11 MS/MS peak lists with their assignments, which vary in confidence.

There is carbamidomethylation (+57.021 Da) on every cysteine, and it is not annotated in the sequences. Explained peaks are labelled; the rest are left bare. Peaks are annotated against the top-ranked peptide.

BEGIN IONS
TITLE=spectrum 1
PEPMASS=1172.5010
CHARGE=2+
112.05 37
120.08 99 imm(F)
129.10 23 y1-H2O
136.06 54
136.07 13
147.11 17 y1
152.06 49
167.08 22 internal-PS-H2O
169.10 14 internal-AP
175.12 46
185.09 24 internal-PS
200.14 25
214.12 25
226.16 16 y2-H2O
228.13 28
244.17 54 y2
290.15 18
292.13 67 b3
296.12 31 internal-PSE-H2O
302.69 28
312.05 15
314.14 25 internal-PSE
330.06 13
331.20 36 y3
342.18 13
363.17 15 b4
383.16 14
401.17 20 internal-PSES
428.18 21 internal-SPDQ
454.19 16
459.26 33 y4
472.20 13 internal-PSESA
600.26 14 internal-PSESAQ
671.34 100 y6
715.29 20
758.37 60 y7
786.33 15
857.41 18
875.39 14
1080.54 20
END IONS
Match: SGFAPSESAQDASS[+79.9663]ALSPDQSPK (confidence 0.55) or SGFAPSESAQDAS[+79.9663]SALSPDQSPK (confidence 0.30)
Same sequence; the site is what is uncertain.
Species: Neurospora crassa; Observed mass: 2342.987 Da

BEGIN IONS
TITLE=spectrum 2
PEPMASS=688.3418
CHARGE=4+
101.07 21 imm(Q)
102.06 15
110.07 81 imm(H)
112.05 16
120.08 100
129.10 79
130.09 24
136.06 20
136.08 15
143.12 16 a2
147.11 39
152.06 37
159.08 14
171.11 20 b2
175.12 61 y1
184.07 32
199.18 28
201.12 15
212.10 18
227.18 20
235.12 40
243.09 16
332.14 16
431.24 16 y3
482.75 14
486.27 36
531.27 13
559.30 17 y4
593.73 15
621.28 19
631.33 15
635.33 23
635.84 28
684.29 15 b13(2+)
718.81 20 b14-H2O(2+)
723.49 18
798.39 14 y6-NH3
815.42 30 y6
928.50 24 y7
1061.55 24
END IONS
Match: GLAHHNS[+79.9663]ISAANNSLAALLQQQQQR (confidence 0.40) or GLAHHNSIS[+79.9663]AANNSLAALLQQQQQR (confidence 0.35) or GLAHHNSISAANNS[+79.9663]LAALLQQQQQR (confidence 0.10)
Same sequence; the site is what is uncertain.
Species: Neurospora crassa; Observed mass: 2749.338 Da

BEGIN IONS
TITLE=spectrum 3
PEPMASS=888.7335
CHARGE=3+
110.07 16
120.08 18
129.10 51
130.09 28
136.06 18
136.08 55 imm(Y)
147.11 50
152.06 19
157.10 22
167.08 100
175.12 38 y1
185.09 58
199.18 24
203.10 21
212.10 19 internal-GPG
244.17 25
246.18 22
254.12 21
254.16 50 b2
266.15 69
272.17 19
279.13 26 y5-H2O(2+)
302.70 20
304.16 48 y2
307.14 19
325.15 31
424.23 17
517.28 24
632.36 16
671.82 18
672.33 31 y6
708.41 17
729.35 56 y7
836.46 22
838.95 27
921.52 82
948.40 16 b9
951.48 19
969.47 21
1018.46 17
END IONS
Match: RPS[+79.9663]DLGGNAYGTPNGGGNGIGPGVDER (confidence 0.50) or RPSDLGGNAY[+79.9663]GTPNGGGNGIGPGVDER (confidence 0.05)
Same sequence; the site is what is uncertain.
Observed mass: 2663.179 Da

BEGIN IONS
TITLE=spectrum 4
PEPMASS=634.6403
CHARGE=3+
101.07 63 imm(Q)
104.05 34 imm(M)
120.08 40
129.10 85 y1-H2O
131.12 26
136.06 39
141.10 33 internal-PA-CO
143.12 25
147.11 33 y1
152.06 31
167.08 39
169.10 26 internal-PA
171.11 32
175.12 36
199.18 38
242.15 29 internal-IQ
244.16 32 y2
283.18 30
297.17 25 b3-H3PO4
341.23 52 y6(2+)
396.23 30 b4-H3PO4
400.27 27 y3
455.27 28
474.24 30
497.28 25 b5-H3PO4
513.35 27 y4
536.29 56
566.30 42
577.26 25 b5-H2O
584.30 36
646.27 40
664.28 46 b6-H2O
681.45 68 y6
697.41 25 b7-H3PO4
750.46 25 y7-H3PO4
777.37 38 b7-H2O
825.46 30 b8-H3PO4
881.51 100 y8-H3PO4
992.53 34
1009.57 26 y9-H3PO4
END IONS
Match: RAS[+79.9663]VTSIQMS[+79.9663]PALRPK (confidence 0.95)
Mods: phosphorylation on S3 and phosphorylation on S10; Calculated monoisotopic mass: 1900.8995 Da; Precursor error: -0.2 ppm; Species: Neurospora crassa; Observed mass: 1900.899 Da

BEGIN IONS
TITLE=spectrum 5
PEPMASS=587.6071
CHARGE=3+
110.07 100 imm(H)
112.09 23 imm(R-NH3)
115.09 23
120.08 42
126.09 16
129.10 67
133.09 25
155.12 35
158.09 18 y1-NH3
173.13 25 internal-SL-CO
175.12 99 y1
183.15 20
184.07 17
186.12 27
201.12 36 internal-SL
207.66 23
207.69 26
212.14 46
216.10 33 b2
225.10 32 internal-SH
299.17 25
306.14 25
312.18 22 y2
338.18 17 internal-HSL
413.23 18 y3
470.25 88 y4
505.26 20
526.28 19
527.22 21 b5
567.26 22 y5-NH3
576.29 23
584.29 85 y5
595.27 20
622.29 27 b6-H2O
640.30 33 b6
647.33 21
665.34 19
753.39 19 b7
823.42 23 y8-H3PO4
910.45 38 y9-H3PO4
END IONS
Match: TNSHSLLSGS[+79.9663]LNGTHR (confidence 0.90) or TNSHSLLS[+79.9663]GSLNGTHR (confidence 0.05)
Same sequence; the site is what is uncertain.
Mods: phosphorylation on S10; Calculated monoisotopic mass: 1759.8003 Da; Precursor error: -0.5 ppm; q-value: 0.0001; Species: Neurospora crassa; Observed mass: 1759.799 Da

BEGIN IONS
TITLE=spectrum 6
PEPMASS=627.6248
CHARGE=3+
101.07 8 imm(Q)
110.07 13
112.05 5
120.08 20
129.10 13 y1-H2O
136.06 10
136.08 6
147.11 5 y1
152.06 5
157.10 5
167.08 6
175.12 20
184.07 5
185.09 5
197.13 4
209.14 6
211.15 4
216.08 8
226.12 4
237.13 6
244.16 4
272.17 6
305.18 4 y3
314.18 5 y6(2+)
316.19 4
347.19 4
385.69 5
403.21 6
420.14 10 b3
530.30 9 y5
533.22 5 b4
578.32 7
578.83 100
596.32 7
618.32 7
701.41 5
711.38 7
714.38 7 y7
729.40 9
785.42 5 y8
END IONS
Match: CMQLVS[+79.9663]PSLASPPQTGK (confidence 0.75) or CMQLVSPS[+79.9663]LASPPQTGK (confidence 0.10)
Same sequence; the site is what is uncertain.
Species: Neurospora crassa; Observed mass: 1879.853 Da

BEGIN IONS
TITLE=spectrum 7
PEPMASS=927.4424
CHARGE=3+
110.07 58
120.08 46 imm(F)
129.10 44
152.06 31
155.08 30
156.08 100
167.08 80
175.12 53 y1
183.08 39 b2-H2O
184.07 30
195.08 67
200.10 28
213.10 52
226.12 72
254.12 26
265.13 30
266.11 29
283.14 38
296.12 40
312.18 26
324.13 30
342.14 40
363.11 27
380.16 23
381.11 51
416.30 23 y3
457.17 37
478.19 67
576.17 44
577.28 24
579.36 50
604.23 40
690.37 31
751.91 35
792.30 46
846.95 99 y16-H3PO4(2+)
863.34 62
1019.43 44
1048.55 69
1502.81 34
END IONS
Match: EANTALEFNPPASQEIADAS[+79.9663]IDKLR (confidence 0.45) or EANTALEFNPPAS[+79.9663]QEIADASIDKLR (confidence 0.15)
Same sequence; the site is what is uncertain.
Observed mass: 2779.305 Da

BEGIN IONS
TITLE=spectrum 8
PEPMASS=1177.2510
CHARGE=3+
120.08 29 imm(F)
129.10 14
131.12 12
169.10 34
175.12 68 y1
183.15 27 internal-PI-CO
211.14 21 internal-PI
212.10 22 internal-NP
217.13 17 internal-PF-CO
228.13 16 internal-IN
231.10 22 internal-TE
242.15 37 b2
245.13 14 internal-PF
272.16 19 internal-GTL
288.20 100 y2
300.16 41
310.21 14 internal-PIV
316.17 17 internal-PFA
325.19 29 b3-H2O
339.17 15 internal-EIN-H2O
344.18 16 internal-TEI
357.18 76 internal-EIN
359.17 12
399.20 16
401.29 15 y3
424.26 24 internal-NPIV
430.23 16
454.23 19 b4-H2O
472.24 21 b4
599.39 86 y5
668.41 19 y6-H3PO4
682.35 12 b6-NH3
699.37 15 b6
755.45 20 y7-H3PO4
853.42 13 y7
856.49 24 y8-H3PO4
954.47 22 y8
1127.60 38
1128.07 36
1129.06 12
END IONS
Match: LQTEINPIVNPFATATGDSSTFGTLTSS[+79.9663]PTLIR (confidence 0.85)
Mods: phosphorylation on S28; Calculated monoisotopic mass: 3528.7389 Da; Precursor error: -2.2 ppm; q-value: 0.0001; Species: Neurospora crassa; Observed mass: 3528.731 Da

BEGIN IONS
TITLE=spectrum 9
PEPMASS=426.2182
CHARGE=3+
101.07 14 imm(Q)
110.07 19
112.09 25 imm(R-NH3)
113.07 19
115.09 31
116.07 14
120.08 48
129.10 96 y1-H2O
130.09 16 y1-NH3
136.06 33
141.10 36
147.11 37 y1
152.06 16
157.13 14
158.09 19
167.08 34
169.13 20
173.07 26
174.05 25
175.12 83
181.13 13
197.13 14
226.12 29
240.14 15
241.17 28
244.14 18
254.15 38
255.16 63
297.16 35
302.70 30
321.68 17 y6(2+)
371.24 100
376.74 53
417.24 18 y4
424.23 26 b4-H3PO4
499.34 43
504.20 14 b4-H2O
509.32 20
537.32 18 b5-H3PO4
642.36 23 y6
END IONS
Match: RS[+79.9663]PTIPQAAQK (confidence 0.45) or RSPT[+79.9663]IPQAAQK (confidence 0.40)
Same sequence; the site is what is uncertain.
Species: Neurospora crassa; Observed mass: 1275.633 Da

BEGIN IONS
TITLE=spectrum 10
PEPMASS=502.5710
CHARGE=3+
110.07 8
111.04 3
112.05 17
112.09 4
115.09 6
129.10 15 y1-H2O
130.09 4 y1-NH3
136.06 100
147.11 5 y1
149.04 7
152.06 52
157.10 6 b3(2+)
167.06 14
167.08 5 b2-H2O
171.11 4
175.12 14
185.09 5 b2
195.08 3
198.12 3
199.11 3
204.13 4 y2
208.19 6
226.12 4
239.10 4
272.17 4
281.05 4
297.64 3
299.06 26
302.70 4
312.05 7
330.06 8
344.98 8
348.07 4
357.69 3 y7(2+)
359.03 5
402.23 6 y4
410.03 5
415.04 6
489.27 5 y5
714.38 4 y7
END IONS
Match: SPKSPQS[+79.9663]PQSPTGK (confidence 0.60) or SPKS[+79.9663]PQSPQSPTGK (confidence 0.20) or S[+79.9663]PKSPQSPQSPTGK (confidence 0.10)
Same sequence; the site is what is uncertain.
Species: Neurospora crassa; Observed mass: 1504.691 Da

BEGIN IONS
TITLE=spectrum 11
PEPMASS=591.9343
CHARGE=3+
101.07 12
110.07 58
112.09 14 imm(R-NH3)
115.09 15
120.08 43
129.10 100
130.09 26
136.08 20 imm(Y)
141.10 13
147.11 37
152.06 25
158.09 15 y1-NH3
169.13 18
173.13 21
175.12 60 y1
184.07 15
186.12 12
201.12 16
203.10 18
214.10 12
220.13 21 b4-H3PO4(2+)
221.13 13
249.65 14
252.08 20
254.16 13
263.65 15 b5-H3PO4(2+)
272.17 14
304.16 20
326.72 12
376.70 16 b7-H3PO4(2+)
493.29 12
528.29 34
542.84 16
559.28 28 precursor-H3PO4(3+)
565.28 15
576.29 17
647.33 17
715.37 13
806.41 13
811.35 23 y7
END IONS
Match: RRGS[+79.9663]SPELGGNNMYR (confidence 0.55) or RRGSS[+79.9663]PELGGNNMYR (confidence 0.35)
Same sequence; the site is what is uncertain.
Species: Neurospora crassa; Observed mass: 1772.781 Da

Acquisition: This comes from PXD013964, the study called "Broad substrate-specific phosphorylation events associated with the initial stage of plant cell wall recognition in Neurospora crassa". Species sampled: Neurospora crassa. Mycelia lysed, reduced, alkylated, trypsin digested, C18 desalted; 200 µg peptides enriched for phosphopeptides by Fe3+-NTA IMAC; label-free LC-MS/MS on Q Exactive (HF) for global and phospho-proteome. The peptides come from proteins digested with trypsin.